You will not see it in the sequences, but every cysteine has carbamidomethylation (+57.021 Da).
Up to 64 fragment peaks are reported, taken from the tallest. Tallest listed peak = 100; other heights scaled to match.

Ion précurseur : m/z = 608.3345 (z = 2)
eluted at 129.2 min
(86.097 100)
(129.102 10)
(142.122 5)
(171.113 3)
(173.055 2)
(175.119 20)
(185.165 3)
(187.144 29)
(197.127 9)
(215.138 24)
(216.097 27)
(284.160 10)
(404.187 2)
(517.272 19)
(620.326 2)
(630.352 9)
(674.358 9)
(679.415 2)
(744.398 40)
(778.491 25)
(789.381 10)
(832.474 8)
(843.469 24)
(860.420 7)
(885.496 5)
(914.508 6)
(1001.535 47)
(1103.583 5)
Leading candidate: LTSAVNLLNDR
Reliability: very likely, 90%
Modified residues: none | Theoretical neutral mass: 1214.6619 Da | Mass error: -6.1 ppm | Backbone bonds with an ion: 8 of 10 | Source protein: Replicative DNA helicase (dnaB, Q88DF2) | Order not fixed by the main ion series: L1-T2, N9-D10
Peak assignments: imm(L/I) 86.097, internal AV 171.113, y1+ 175.119, a2+ 187.144, b2-H2O+ 197.127, b2+ 215.138, b3-H2O+ 284.160, y3+ 404.187, y4+ 517.272, y5+ 630.352, y6+ 744.398, y7+ 843.469, y8+ 914.508, y9+ 1001.535
Looks chimeric with: QLRAPLVIAADGANSAVR (3+, m/z 608.01): y7+ 674.358, b7+ 778.491, y8+ 789.381, y9+ 860.420

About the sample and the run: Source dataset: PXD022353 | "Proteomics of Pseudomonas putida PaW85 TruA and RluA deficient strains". The sample was sourced from Pseudomonas putida KT2440. Recorded for this sample: strain: PaW85 (KT2440 isogenic); material: whole cells; genotype: wild type; medium: M9 glucose + casamino acids; time: mid-log phase. The proteins had been digested by trypsin. The spectra were recorded on LTQ Orbitrap XL.